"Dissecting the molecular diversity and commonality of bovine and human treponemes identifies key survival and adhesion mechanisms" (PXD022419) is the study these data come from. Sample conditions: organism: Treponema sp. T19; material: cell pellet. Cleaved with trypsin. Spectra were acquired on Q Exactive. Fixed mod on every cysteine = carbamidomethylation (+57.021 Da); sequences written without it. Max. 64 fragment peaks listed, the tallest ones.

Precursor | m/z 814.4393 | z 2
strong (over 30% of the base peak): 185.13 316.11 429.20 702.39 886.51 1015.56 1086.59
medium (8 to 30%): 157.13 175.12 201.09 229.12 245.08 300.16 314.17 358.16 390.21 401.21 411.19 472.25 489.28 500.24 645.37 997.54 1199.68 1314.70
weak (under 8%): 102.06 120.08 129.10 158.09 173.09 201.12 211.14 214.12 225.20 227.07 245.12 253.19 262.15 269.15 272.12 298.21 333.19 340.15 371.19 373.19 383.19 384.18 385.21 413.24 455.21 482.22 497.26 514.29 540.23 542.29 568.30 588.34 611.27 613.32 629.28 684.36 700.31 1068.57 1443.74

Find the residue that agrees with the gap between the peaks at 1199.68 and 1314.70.
A residue mass of 115.03, that of aspartate (D), matches the observed gap of 115.02.

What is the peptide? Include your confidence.
LAEDLAQ(+0.98)ALGGVVGASR (99%)

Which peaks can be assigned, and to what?
102.06,imm(E)
157.13,a2
158.09,y1-NH3
173.09,int(AE-CO)
175.12,y1
185.13,b2
201.09,int(AE)
201.12,int(DL-CO)
214.12,int(GGV)
227.07,int(ED-H2O)
229.12,int(DL)
245.08,int(ED)
245.12,y2-NH3
262.15,y2
272.12,int(AQ(+0.98)A)
300.16,int(DLA)
314.17,b3
316.11,int(AED)
333.19,y3
340.15,int(EDL-H2O)
358.16,int(EDL)
371.19,int(Q(+0.98)ALG)
373.19,y4-NH3
385.21,int(LAQ(+0.98)A)
390.21,y4
401.21,a4
411.19,b4-H2O
429.20,b4
472.25,y5-NH3
489.28,y5
514.29,a5
542.29,b5
588.34,y6
613.32,b6
645.37,y7
702.39,y8
886.51,y10
997.54,y11-H2O
1015.56,y11
1086.59,y12
1199.68,y13
1314.70,y14
1443.74,y15

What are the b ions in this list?
b2, b3, b4, b5 and b6.

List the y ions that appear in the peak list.
y1, y2, y3, y4, y5, y6, y7, y8, y10, y11, y12, y13, y14 and y15.